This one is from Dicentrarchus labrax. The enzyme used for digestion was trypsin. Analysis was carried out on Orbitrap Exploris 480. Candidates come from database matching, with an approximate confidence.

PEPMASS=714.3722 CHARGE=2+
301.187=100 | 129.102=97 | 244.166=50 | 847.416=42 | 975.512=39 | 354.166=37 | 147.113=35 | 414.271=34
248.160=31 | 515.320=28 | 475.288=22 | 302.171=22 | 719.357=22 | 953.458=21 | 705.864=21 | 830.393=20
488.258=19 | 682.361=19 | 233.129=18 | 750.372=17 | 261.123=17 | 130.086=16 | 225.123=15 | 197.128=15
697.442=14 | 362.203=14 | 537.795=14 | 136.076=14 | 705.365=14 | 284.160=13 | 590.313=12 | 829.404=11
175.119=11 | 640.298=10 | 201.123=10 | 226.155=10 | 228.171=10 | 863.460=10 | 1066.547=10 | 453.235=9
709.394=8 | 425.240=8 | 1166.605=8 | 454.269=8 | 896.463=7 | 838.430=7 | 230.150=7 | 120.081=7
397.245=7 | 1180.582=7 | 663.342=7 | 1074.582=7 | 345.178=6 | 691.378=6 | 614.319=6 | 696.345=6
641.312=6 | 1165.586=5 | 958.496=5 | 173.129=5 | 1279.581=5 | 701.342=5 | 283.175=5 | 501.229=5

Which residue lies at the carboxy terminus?
Lysine, K.

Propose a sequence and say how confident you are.
[Gln->pyro-Glu]-QLEVKQEDLNTK
Conf.: firm, 99%
Next best: -

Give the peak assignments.
147.11 is y(1)+ | 248.16 is y(2)+ | 362.20 is y(3)+ | 475.29 is y(4)+ | 590.31 is y(5)+ | 719.36 is y(6)+ | 847.42 is y(7)+ | 975.51 is y(8)+ | 488.26 is y(8)++ | 1074.58 is y(9)+ | 537.80 is y(9)++ | 225.12 is b(2)+ | 354.17 is b(3)+ | 453.24 is b(4)+ | 709.39 is b(6)+ | 838.43 is b(7)+ | 953.46 is b(8)+ | 1066.55 is b(9)+ | 1180.58 is b(10)+ | 129.10 is y(1)-H2O+ | 130.09 is y(1)-NH3+ | 230.15 is y(2)-H2O+ | 345.18 is y(3)-NH3+ | 701.34 is y(6)-H2O+ | 829.40 is y(7)-H2O+ | 830.39 is y(7)-NH3+ | 691.38 is b(6)-H2O+ | 197.13 is a(2)+ | 425.24 is a(4)+ | 705.37 is precursor-H2O++ | 705.86 is precursor-NH3++ | 228.17 is internal VK | 501.23 is internal KQED

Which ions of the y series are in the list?
y1, y2, y3, y4, y5, y6, y7, y8 and y9.